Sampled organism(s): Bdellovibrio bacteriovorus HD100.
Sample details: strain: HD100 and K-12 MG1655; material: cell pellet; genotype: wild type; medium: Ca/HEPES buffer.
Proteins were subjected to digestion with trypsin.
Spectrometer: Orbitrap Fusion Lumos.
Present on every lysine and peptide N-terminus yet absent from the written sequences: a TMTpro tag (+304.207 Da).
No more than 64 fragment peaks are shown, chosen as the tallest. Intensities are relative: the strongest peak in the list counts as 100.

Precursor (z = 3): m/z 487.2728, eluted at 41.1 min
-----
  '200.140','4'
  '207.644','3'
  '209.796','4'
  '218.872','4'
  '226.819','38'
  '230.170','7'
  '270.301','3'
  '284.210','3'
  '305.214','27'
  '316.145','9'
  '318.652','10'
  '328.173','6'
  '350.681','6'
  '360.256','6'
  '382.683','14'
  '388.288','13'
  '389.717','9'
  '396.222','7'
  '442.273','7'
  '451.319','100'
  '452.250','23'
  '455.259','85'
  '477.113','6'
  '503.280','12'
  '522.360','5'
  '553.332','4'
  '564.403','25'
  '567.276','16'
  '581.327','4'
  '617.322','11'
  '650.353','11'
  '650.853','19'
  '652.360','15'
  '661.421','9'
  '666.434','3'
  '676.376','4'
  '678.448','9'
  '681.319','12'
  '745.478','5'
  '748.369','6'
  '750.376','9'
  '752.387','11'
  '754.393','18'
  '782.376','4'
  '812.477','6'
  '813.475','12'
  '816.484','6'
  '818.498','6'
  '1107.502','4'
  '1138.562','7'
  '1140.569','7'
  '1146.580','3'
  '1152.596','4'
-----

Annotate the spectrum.
451.319,y_1 +K
564.403,y_2 +L
678.448,y_3 +N
452.250,b_1 +M(+15.99)
567.276,b_2 +D
681.319,b_3 +N
661.421,y_3-NH3
503.280,b_2-CH4SO
617.322,b_3-CH4SO
305.214,whole tag

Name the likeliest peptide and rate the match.
M(+15.99)DNTNLK
Estimated confidence: 99%

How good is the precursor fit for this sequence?
Theoretical m/z 487.2739; mass error -2.2 ppm.

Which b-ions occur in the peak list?
b1, b2 and b3.